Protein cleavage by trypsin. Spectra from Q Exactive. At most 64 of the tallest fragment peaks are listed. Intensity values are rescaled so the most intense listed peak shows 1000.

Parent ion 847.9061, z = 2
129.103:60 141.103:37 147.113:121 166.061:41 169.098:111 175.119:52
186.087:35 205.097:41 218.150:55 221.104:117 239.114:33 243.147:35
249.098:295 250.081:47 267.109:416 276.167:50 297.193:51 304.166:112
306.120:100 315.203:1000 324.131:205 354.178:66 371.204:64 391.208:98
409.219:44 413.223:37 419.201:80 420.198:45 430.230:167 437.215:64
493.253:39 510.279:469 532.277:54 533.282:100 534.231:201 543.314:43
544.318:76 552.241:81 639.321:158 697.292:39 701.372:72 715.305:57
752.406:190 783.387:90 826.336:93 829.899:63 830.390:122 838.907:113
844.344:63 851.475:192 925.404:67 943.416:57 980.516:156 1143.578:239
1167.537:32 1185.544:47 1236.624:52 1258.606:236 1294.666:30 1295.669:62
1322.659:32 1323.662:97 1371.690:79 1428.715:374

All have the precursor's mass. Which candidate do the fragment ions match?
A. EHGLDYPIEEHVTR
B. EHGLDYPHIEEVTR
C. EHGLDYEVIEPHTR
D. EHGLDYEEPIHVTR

C, i.e. EHGLDYEVIEPHTR.

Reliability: fairly high, 90%
Peak identities:
y1 175.119
y2 276.167
y3 413.223
y4 510.279
y5 639.321
y6 752.406
y7 851.475
y8 980.516
y9 1143.578
y10 1258.606
y11 1371.690
y12 1428.715
y13++ 783.387
b2 267.109
b3 324.131
b4 437.215
b5 552.241
b6 715.305
b7 844.344
b8 943.416
b10 1185.544
y4-NH3 493.253
b2-H2O 249.098
b3-H2O 306.120
b4-H2O 419.201
b5-H2O 534.231
b6-H2O 697.292
b7-H2O 826.336
b8-H2O 925.404
b10-H2O 1167.537
a2 239.114
a4 409.219
precursor-H2O++ 838.907